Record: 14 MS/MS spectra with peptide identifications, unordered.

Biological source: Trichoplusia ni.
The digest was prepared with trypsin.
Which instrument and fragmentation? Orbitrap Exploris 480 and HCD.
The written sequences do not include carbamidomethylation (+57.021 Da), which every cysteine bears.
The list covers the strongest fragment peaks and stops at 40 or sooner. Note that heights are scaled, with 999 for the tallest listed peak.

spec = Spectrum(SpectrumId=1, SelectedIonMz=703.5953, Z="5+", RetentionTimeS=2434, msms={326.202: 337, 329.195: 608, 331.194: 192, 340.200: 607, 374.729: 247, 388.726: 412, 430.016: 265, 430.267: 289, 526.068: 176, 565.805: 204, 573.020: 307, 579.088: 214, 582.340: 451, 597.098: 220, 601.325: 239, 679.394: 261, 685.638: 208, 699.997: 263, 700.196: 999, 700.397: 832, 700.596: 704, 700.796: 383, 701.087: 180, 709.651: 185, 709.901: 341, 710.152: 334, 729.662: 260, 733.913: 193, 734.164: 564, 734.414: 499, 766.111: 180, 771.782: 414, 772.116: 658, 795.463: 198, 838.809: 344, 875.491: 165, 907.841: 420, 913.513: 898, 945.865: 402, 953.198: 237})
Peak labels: y6++ (329.195) | y15+++ (573.020) | y19+++ (701.087) | y21+++ (771.782) | y22+++ (795.463) | y25+++ (913.513) | y26+++ (945.865) | b5 (582.340) | b6 (679.394) | b6++ (340.200) | b7++ (388.726) | b10++ (565.805) | b11++ (601.325) | b26+++ (953.198) | b6-H2O++ (331.194) | precursor-H2O^5 (699.997) | precursor-NH3^5 (700.196) | precursor-NH3^5 iso1 (700.397) | precursor-NH3^5 iso2 (700.596) | precursor-NH3^5 iso3 (700.796) | y21+++ iso1 (772.116)
Putative peptide: ERKPAPPPQEAPDVVADRRPPVILLDSAARPR
Estimated probability: 90%
Molecular formula: C154H257N49O45
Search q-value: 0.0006

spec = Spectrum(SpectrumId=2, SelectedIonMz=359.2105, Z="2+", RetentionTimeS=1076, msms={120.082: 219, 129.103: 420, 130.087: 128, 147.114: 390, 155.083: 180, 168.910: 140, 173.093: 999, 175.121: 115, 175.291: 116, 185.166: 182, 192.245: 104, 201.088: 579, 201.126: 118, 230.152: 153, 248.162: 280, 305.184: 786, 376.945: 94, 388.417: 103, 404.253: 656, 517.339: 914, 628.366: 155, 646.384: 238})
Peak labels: y1 (147.114) | y2 (248.162) | y3 (305.184) | y4 (404.253) | y5 (517.339) | y6 (646.384) | b2 (201.088) | y1-H2O (129.103) | y1-NH3 (130.087) | y2-H2O (230.152) | y6-H2O (628.366) | a2 (173.093)
Putative peptide: AEIVGTK
Estimated probability: 99%
Molecular formula: C31H56N8O11
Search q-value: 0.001

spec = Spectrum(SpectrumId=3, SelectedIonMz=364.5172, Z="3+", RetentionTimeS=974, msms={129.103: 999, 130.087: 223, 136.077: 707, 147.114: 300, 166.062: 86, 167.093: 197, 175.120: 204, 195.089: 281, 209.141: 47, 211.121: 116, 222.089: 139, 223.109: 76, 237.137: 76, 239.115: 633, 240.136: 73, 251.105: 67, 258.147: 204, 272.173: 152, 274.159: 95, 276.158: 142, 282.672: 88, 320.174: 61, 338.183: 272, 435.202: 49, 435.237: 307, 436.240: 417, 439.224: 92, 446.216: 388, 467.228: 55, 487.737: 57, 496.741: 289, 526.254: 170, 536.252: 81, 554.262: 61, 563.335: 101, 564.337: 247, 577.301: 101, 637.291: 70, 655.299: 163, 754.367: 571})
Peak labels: y1 (147.114) | y2 (276.158) | y3 (439.224) | y4 (526.254) | y5 (655.299) | y6 (754.367) | y7++ (446.216) | y8++ (496.741) | b3 (338.183) | y1-H2O (129.103) | y1-NH3 (130.087) | y2-H2O (258.147) | y5-H2O (637.291) | y8-H2O++ (487.737) | b3-H2O (320.174) | int HV-CO (209.141) | int TH-CO (211.121) | int SY-CO (223.109) | int HV (237.137) | int TH (239.115) | int SY (251.105) | int THVE (467.228) | Y immonium (136.077)
Putative peptide: VTHVESYEK
Estimated probability: 99%
Molecular formula: C48H74N12O17
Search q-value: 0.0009

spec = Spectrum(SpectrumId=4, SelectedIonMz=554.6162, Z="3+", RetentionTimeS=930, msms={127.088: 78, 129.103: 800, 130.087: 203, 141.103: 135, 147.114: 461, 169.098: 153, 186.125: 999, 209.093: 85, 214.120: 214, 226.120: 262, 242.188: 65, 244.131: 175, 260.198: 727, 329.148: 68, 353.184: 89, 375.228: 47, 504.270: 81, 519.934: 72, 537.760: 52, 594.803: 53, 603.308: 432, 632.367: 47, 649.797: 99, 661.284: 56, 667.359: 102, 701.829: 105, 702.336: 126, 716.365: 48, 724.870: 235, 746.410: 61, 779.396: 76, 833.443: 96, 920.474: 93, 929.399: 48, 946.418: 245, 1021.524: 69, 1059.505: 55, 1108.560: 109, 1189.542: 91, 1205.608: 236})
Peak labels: y1 (147.114) | y2 (260.198) | y3 (375.228) | y4 (504.270) | y5 (632.367) | y6 (746.410) | y7 (833.443) | y8 (920.474) | y9 (1021.524) | y10 (1108.560) | y11 (1205.608) | y11++ (603.308) | y12++ (667.359) | y13++ (724.870) | b2 (214.120) | b3 (329.148) | b13++ (701.829) | y1-H2O (129.103) | y1-NH3 (130.087) | y2-H2O (242.188) | a2 (186.125) | int DK (244.131) | b13++ iso1 (702.336)
Putative peptide: NVDKPSTSSNKEDIK
Estimated probability: 99%
Molecular formula: C68H116N20O28
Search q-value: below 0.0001

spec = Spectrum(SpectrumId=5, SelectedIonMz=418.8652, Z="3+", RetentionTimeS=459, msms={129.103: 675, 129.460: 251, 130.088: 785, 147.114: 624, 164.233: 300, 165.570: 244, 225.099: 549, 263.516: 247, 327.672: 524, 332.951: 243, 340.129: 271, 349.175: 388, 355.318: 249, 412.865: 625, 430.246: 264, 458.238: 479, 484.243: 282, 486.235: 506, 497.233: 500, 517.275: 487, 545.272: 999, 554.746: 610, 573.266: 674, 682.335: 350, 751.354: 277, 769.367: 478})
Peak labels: y1 (147.114) | y3 (349.175) | y4 (486.235) | y5 (573.266) | b4 (458.238) | b5 (545.272) | b6 (682.335) | b7 (769.367) | b9++ (497.233) | b10++ (554.746) | y1-H2O (129.103) | y1-NH3 (130.088) | b7-H2O (751.354) | a4 (430.246) | a5 (517.275) | precursor-H2O+++ (412.865) | int SH (225.099) | int HSD (340.129)
Putative peptide: DRSVSHSHSDK
Estimated probability: 99%
Molecular formula: C49H79N19O20
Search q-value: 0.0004

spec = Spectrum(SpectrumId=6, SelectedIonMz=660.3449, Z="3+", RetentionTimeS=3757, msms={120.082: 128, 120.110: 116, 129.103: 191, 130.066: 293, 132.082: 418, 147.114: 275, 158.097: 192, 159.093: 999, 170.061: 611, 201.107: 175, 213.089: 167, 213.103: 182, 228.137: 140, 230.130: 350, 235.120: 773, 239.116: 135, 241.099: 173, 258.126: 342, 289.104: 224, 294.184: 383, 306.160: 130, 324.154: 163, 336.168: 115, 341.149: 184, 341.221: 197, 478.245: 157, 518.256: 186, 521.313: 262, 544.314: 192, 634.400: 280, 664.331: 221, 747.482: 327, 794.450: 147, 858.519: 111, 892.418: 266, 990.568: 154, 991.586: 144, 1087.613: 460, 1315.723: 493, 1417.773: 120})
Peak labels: y1 (147.114) | y2 (294.184) | y4 (521.313) | y5 (634.400) | y6 (747.482) | y8 (990.568) | y9 (1087.613) | y9++ (544.314) | y11 (1315.723) | b2 (258.126) | b6 (664.331) | b8 (892.418) | y1-H2O (129.103) | y7-NH3 (858.519) | a2 (230.130) | int PD (213.089) | int LN (228.137) | int PH (235.120) | int HT (239.116) | int APH (306.160) | int PHT (336.168) | int PDQ (341.149) | int ILN (341.221) | F immonium (120.082) | W immonium (159.093)
Putative peptide: WAAPHTPMPDQILNIFK
Estimated probability: 99%
Molecular formula: C93H139N23O23S
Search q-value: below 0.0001

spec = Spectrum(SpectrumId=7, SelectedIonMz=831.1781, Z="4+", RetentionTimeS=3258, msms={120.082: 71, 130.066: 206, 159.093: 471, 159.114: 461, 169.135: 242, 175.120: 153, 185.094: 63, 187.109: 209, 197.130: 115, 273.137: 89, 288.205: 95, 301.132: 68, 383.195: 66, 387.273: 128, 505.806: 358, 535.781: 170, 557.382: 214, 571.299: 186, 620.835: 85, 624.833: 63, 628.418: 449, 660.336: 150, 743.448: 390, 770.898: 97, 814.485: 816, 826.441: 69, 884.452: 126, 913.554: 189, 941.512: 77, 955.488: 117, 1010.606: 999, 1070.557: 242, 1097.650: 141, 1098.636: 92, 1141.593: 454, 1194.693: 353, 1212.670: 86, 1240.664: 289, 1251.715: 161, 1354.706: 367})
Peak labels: y1 (175.120) | y2 (288.205) | y3 (387.273) | y5 (557.382) | y6 (628.418) | y7 (743.448) | y8 (814.485) | y9 (913.554) | y10 (1010.606) | y10++ (505.806) | y12 (1194.693) | y13 (1251.715) | b2 (187.109) | b6 (660.336) | b9 (941.512) | b10 (1070.557) | b10++ (535.781) | b11 (1141.593) | b11++ (571.299) | b12 (1240.664) | b12++ (620.835) | b13 (1354.706) | b14++ (770.898) | a2 (159.114) | a12 (1212.670) | int PV-CO (169.135) | int PS (185.094) | int PV (197.130) | int NW-CO (273.137) | int NW (301.132) | int PVAD (383.195) | W immonium (159.093)
Putative peptide: SVESTRPALEAVNWSAGSNNGPSPVADAGLVLR
Estimated probability: 99%
Molecular formula: C142H229N43O49
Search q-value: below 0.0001

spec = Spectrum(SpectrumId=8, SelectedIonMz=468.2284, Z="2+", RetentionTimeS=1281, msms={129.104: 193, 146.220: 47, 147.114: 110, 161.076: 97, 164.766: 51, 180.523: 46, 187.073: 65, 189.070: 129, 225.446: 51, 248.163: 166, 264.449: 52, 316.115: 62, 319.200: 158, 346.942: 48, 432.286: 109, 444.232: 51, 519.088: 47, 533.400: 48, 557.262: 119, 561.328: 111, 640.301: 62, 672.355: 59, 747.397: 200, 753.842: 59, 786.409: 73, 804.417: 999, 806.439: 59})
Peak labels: y1 (147.114) | y2 (248.163) | y3 (319.200) | y4 (432.286) | y5 (561.328) | y7 (747.397) | y8 (804.417) | b2 (189.070) | y1-H2O (129.104) | y6-H2O (672.355) | y8-H2O (786.409) | a2 (161.076) | int GE (187.073) | int GEE (316.115)
Putative peptide: MGGEELATK
Estimated probability: 99%
Molecular formula: C38H66N10O15S
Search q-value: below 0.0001

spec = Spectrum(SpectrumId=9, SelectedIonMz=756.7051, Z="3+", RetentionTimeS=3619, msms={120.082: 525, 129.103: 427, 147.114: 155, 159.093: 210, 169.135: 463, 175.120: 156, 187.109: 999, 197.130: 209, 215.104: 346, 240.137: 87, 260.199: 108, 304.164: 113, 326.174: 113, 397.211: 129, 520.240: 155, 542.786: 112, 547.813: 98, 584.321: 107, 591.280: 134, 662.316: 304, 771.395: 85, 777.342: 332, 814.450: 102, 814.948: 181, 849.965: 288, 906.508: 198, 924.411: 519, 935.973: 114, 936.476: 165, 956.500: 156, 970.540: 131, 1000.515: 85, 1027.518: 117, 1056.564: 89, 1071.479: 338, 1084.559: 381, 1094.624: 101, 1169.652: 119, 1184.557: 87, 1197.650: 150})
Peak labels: y1 (175.120) | y2 (304.164) | y4 (520.240) | y5 (591.280) | y6 (662.316) | y7 (777.342) | y8 (924.411) | y9 (1071.479) | y10 (1184.557) | y18++ (1027.518) | b2 (215.104) | b5 (584.321) | b9 (956.500) | b10 (1084.559) | b10++ (542.786) | b11 (1197.650) | a2 (187.109) | a10 (1056.564) | a11 (1169.652) | F immonium (120.082)
Putative peptide: DVVNRPGFAQLFFDAASEER
Estimated probability: 99%
Molecular formula: C101H150N28O32
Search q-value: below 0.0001

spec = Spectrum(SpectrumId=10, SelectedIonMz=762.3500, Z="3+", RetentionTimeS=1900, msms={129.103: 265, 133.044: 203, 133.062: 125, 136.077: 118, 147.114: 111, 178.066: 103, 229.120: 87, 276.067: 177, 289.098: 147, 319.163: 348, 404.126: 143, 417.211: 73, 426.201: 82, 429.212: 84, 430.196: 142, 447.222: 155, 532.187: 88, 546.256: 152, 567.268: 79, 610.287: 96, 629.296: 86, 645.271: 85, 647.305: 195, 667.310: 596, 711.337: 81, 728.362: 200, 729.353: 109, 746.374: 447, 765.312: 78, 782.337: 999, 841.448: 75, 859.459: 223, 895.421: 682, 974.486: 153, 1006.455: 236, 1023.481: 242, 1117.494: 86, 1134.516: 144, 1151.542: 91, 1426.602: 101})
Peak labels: y1 (147.114) | y3 (319.163) | y4 (447.222) | y5 (610.287) | y6 (667.310) | y7 (782.337) | y8 (895.421) | y9 (1023.481) | y10 (1151.542) | y12 (1426.602) | b4 (417.211) | b5 (546.256) | b6 (647.305) | b7 (746.374) | b8 (859.459) | b9 (974.486) | b10 (1134.516) | y1-H2O (129.103) | y4-H2O (429.212) | y4-NH3 (430.196) | y7-NH3 (765.312) | y9-NH3 (1006.455) | y10-H2O++ (567.268) | b6-H2O (629.296) | b7-H2O (728.362) | b7-NH3 (729.353) | b8-H2O (841.448) | b10-NH3 (1117.494) | int ID (229.120) | int DC (276.067) | int CQ (289.098) | int DCQ (404.126) | int DCQQ (532.187) | C(cam) immonium (133.044) | Y immonium (136.077)
Putative peptide: SSKNETVIDCQQIDGYQGDK
Estimated probability: 99%
Molecular formula: C93H149N27O38S
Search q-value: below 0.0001

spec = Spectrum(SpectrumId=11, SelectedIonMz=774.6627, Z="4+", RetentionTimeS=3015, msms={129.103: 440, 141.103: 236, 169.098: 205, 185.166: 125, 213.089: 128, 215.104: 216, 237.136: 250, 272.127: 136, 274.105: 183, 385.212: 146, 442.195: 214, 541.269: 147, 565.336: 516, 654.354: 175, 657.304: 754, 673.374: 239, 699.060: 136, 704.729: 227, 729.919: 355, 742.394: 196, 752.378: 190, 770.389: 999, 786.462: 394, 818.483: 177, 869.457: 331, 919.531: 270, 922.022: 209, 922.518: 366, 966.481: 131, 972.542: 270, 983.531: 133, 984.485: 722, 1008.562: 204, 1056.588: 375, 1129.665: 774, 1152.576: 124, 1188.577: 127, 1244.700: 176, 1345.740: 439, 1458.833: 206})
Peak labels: y7 (818.483) | y8 (919.531) | y10 (1129.665) | y10++ (565.336) | y11 (1244.700) | y12 (1345.740) | y12++ (673.374) | y13 (1458.833) | y13++ (729.919) | y14++ (786.462) | y17++ (922.022) | y18++ (972.542) | y20++ (1056.588) | y20+++ (704.729) | b2 (237.136) | b6 (657.304) | b7 (770.389) | b8 (869.457) | b9 (984.485) | b10++ (541.269) | b11 (1152.576) | y1-H2O (129.103) | b7-H2O (752.378) | b9-H2O (966.481) | a7 (742.394) | int PA-CO (141.103) | int PA (169.098) | int DP (213.089) | int VD (215.104) | int GDV (272.127) | int TGD (274.105) | int GIVD (385.212) | int PATGD (442.195) | y17++ iso1 (922.518)
Putative peptide: VHTDFGIVDPATGDVIITDPITGKQETKK
Estimated probability: 99%
Molecular formula: C137H223N35O46
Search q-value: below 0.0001

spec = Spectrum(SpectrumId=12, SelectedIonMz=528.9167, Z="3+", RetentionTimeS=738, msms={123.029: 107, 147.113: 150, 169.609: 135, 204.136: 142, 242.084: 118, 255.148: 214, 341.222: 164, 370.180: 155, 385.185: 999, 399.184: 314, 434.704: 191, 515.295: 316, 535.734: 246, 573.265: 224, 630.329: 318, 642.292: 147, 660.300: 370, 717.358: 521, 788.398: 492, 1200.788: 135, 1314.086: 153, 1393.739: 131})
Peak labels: y5 (515.295) | y6 (630.329) | y7 (717.358) | y8 (788.398) | b5 (573.265) | b6 (660.300) | b7++ (399.184) | b8++ (434.704) | b10++ (535.734) | y2-NH3 (255.148) | b6-H2O (642.292)
Putative peptide: ATREDSHASDAATPR
Estimated probability: 90%
Molecular formula: C62H101N23O26
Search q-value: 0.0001

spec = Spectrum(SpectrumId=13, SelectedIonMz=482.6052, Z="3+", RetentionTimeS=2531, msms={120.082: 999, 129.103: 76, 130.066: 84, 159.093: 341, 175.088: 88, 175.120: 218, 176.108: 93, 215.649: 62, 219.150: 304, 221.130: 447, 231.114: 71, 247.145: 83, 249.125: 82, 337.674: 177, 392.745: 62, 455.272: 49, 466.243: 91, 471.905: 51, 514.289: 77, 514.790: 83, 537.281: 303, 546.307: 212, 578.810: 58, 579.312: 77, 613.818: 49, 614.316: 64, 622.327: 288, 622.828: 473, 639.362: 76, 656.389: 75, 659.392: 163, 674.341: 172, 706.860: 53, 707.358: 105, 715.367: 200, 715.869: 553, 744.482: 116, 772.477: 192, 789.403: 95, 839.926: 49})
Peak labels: y1 (175.120) | y3 (466.243) | y4 (537.281) | y5 (674.341) | y5++ (337.674) | b4 (546.307) | b5 (659.392) | b6 (772.477) | b7++ (455.272) | a6 (744.482) | F immonium (120.082)
Putative peptide: RFLEILHAYQR
Estimated probability: 99%
Molecular formula: C67H104N20O16
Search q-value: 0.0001

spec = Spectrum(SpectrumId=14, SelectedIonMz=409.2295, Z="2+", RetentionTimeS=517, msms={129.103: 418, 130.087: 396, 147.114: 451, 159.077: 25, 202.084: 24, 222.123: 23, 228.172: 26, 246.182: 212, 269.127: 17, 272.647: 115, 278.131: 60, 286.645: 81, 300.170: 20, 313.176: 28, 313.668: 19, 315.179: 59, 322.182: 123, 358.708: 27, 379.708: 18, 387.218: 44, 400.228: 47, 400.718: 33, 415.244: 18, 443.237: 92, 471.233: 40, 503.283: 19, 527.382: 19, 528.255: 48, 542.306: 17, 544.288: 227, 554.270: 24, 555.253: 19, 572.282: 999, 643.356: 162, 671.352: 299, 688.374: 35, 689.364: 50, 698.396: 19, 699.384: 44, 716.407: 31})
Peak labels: y1 (147.114) | y2 (246.182) | y4 (503.283) | y6 (716.407) | y6++ (358.708) | b2 (159.077) | b3 (315.179) | b4 (443.237) | b4++ (222.123) | b5 (572.282) | b5++ (286.645) | b6 (671.352) | y1-H2O (129.103) | y1-NH3 (130.087) | y2-H2O (228.172) | y6-H2O (698.396) | y6-NH3 (699.384) | b5-H2O (554.270) | b5-NH3 (555.253) | b5-NH3++ (278.131) | a4 (415.244) | a5 (544.288) | a6 (643.356) | precursor-H2O++ (400.228) | precursor-NH3++ (400.718) | int GRQE (471.233)
Putative peptide: TGRQEVK
Estimated probability: 99%
Molecular formula: C33H60N12O12
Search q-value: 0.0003